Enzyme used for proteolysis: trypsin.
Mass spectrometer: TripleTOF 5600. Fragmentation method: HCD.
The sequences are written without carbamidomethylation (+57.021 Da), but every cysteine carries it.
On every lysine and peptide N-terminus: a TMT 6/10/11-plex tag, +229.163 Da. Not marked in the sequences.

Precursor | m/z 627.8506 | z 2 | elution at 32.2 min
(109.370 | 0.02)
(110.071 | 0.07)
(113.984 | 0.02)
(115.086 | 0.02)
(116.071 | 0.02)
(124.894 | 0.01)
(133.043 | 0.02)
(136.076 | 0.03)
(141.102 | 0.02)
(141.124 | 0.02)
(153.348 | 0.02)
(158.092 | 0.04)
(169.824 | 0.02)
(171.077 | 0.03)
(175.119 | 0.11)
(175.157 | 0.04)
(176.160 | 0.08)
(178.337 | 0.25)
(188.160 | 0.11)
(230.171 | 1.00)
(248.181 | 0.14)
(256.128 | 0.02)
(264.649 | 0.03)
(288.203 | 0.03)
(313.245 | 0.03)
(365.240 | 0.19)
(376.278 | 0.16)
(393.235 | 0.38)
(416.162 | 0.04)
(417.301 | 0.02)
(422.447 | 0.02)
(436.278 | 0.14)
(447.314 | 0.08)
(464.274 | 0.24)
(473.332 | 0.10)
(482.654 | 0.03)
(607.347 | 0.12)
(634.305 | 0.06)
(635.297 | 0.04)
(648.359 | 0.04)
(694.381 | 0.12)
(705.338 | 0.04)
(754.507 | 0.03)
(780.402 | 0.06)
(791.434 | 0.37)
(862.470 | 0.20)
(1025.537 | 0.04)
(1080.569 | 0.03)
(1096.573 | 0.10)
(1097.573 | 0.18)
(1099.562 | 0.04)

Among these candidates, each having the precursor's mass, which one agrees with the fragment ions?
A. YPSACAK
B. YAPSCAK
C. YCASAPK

B, peptide YAPSCAK.

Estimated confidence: 99%
Annotated peaks: 133.043 = immonium C(cam); 136.076 = immonium Y; 230.171 = intact tag; 256.128 = internal APS; 365.240 = a1; 376.278 = y1; 393.235 = b1; 416.162 = internal APSC; 436.278 = a2; 447.314 = y2; 464.274 = b2; 607.347 = y3; 648.359 = b4; 694.381 = y4; 791.434 = y5; 862.470 = y6